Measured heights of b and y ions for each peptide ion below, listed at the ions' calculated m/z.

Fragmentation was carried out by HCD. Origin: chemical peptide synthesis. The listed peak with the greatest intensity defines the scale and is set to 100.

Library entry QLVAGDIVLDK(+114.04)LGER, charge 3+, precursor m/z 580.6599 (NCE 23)
<pre>
(175.119,5) "y1"
(242.150,15) "b2"
(304.162,5) "y2"
(341.218,6) "b3"
(358.706,6) "y5 2+"
(361.183,23) "y3"
(412.255,1) "b4"
(416.220,10) "y6 2+"
(472.762,28) "y7 2+"
(474.267,15) "y4"
(522.296,11) "y8 2+"
(578.838,11) "y9 2+"
(636.351,8) "y10 2+"
(664.862,68) "y11 2+"
(697.388,10) "b7"
(700.381,100) "y12 2+"
(716.405,7) "y5"
(749.915,54) "y13 2+"
(796.456,7) "b8"
(806.457,4) "y14 2+"
(831.432,19) "y6"
(909.540,1) "b9"
(944.516,19) "y7"
(1024.567,1) "b10"
(1043.584,5) "y8"
</pre>

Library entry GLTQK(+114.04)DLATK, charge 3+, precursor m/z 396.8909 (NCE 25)
<pre>
(147.113,20) "y1"
(171.113,30) "b2"
(216.644,3) "y4 2+"
(248.160,27) "y2"
(272.160,7) "b3"
(319.198,44) "y3"
(321.682,2) "b5 2+"
(379.196,1) "b6 2+"
(395.227,11) "y6 2+"
(432.282,28) "y4"
(459.256,9) "y7 2+"
(471.256,4) "b8 2+"
(509.780,100) "y8 2+"
(547.309,40) "y5"
(566.322,2) "y9 2+"
(642.357,1) "b5"
(757.384,5) "b6"
(789.446,37) "y6"
(917.505,2) "y7"
</pre>

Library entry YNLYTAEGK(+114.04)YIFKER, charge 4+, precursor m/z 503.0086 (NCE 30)
<pre>
(175.119,14) "y1"
(278.114,45) "b2"
(290.166,1) "y4 2+"
(304.162,10) "y2"
(346.708,2) "y5 2+"
(366.542,4) "y7 3+"
(385.549,2) "y8 3+"
(391.198,32) "b3"
(428.240,6) "y6 2+"
(428.563,2) "y9 3+"
(432.257,15) "y3"
(452.242,6) "y10 3+"
(485.925,7) "y11 3+"
(540.279,5) "y12 3+"
(549.309,19) "y7 2+"
(554.261,5) "b4"
(577.819,100) "y8 2+"
(579.325,40) "y4"
(642.341,78) "y9 2+"
(655.309,4) "b5"
(677.859,77) "y10 2+"
(692.409,18) "y5"
(726.346,3) "b6"
(728.383,80) "y11 2+"
(809.915,50) "y12 2+"
(855.472,29) "y6"
(1154.632,4) "y8"
(1283.674,2) "y9"
</pre>

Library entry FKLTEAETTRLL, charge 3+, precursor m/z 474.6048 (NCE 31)
<pre>
(132.102,7) "y1"
(245.186,2) "y2"
(276.171,12) "b2"
(302.195,7) "y5 2+"
(310.176,5) "b5 2+"
(345.695,6) "b6 2+"
(389.255,6) "b3"
(401.287,12) "y3"
(410.216,2) "b7 2+"
(490.302,6) "b4"
(502.335,42) "y4"
(589.314,4) "b10 2+"
(603.382,100) "y5"
(619.345,14) "b5"
(637.869,3) "y11 2+"
(690.382,13) "b6"
(732.425,27) "y6"
(803.462,7) "y7"
(819.425,8) "b7"
(932.505,3) "y8"
</pre>

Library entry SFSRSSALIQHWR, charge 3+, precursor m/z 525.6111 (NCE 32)
<pre>
(175.119,21) "y1"
(235.108,13) "b2"
(249.632,15) "y3 2+"
(313.662,4) "y4 2+"
(361.198,35) "y2"
(370.204,14) "y5 2+"
(418.717,5) "b8 2+"
(426.746,5) "y6 2+"
(475.259,2) "b9 2+"
(478.241,3) "b4"
(498.257,69) "y3"
(539.288,1) "b10 2+"
(549.296,3) "y9 2+"
(565.273,3) "b5"
(607.817,3) "b11 2+"
(626.316,100) "y4"
(652.305,6) "b6"
(670.863,24) "y11 2+"
(700.857,1) "b12 2+"
(723.342,73) "b7"
(739.400,40) "y5"
(744.397,6) "y12 2+"
(836.426,96) "b8"
(852.484,5) "y6"
(923.521,2) "y7"
(949.510,21) "b9"
(1077.569,9) "b10"
</pre>

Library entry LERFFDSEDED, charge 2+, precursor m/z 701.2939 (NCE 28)
<pre>
(134.045,16) "y1"
(243.134,8) "b2"
(263.087,14) "y2"
(378.114,9) "y3"
(399.235,15) "b3"
(448.219,7) "b7 2+"
(546.303,9) "b4"
(570.254,28) "b9 2+"
(693.372,28) "b5"
(808.399,56) "b6"
(895.431,25) "b7"
(1024.473,77) "b8"
(1139.500,100) "b9"
</pre>